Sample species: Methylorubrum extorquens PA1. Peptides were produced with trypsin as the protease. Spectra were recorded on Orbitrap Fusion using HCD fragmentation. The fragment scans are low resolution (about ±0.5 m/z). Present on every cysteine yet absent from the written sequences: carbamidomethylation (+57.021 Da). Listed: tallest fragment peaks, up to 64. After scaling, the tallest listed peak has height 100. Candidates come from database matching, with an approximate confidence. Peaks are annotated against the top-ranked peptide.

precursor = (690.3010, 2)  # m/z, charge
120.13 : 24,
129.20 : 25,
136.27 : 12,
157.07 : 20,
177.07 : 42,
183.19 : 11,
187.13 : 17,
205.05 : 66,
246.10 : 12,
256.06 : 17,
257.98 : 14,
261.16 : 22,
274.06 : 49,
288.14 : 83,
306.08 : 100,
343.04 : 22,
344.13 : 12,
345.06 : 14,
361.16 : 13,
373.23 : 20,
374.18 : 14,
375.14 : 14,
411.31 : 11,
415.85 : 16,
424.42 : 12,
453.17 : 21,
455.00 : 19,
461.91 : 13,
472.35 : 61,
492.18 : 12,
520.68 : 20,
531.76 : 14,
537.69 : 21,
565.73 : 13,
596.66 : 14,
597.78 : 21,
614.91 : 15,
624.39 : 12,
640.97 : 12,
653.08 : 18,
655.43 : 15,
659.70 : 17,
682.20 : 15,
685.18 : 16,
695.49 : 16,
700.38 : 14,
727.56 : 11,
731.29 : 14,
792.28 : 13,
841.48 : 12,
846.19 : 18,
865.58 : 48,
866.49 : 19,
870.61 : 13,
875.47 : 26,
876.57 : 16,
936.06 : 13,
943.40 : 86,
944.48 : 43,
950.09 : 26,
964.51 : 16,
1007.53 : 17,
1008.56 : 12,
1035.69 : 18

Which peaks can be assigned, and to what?
306.08 is b3 | 943.40 is y8 | 288.14 is b3-H2O | 205.05 is b2 | 472.35 is y8 2+ | 944.48 is y8 M+1 | 177.07 is a2 | 120.13 is F immonium | 261.16 is y2 | 537.69 is y9 2+ | 846.19 is y7 | 187.13 is b2-H2O | 731.29 is y6

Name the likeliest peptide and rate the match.
1) GFTMPDSGYYNK	confident, 99%

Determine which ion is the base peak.
m/z 306.08: b3, the first 3 residues (GFT), charge 1+.